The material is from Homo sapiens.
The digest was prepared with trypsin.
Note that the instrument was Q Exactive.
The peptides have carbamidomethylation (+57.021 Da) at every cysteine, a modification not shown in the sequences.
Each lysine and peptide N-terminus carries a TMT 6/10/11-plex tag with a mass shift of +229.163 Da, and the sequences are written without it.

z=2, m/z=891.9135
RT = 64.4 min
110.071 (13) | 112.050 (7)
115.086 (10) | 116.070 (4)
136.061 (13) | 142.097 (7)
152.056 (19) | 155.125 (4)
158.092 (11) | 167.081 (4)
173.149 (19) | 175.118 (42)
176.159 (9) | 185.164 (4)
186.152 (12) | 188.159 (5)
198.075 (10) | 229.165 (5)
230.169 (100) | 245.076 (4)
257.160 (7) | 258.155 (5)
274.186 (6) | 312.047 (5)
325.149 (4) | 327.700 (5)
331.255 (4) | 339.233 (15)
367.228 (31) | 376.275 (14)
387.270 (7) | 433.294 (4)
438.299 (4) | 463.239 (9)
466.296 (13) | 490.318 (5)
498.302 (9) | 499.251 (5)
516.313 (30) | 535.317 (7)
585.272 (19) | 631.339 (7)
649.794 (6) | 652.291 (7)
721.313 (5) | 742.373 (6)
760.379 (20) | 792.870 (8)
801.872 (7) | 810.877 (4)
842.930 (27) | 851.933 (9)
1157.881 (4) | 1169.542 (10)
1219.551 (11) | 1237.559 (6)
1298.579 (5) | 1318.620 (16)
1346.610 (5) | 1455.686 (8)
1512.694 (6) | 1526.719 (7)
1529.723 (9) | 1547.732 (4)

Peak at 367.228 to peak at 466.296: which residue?
That is a gap of 99.068, so it matches valine (V) (residue mass 99.068).

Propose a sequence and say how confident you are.
HVS(+79.97)FQDEDEIVR
How sure: 0.99

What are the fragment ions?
{"230.169": "intact tag", "175.118": "y(1)", "367.228": "b(1)", "516.313": "y(4)", "842.930": "parent-H3PO4 2+", "760.379": "y(6)", "585.272": "b(8)-H3PO4 2+", "1318.620": "y(11)-H3PO4", "339.233": "a(1)", "466.296": "b(2)", "110.071": "Imm-H", "1219.551": "y(10)-H3PO4", "158.092": "y(1)-NH3", "1169.542": "b(8)-H3PO4", "463.239": "b(6)-H3PO4 2+", "498.302": "y(4)-H2O", "631.339": "y(5)", "387.270": "y(3)", "257.160": "y(2)-NH3", "535.317": "b(3)-H3PO4", "649.794": "b(9)-H3PO4 2+", "274.186": "y(2)", "742.373": "y(6)-H2O", "1298.579": "b(9)-H3PO4", "245.076": "DE internal", "438.299": "a(2)"}

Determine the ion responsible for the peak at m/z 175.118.
The ion y(1) accounts for m/z 175.118: the last residue (R), charge 1+.

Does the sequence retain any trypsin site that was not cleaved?
No site was missed.

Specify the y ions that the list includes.
y1, y2, y3, y4, y5 and y6.

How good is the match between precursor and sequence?
We calculate m/z 891.9167, so the error is -3.6 ppm.